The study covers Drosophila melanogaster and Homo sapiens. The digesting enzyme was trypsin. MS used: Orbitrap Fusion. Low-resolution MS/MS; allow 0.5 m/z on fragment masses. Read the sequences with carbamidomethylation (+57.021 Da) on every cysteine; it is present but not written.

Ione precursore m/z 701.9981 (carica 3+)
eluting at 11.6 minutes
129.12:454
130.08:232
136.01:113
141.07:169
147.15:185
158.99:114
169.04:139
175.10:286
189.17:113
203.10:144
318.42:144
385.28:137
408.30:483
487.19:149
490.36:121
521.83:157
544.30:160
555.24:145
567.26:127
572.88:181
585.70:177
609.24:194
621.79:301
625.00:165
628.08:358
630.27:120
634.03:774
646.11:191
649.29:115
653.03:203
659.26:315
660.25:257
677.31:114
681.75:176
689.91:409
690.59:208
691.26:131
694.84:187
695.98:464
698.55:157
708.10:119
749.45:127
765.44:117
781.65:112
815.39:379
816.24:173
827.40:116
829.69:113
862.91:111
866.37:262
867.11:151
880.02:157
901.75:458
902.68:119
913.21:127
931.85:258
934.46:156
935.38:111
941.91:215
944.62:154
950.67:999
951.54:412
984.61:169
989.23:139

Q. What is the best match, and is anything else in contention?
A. ESNDEDRAVDGTPTKGDGLK
Reliability: secure, 99%
Other candidates: n/a

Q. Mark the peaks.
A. {"147.15": "y1", "815.39": "y8", "408.30": "y8^2", "487.19": "y10^2", "708.10": "y14^2", "765.44": "y15^2", "944.62": "y18^2", "659.26": "y19^3", "129.12": "y1-H2O", "189.17": "a2", "630.27": "y13^2 or y18^3", "695.98": "p-H2O^3", "816.24": "y8 13C"}

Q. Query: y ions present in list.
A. y1, y8, y10, y14, y15, y18 and y19.

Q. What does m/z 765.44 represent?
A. The signal at m/z 765.44 corresponds to y15^2, namely the last 15 residues (DRAVDGTPTKGDGLK), charge 2+.

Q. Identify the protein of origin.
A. Chromosomal protein D1 (D1, P22058, Drosophila melanogaster), residues 310 to 329.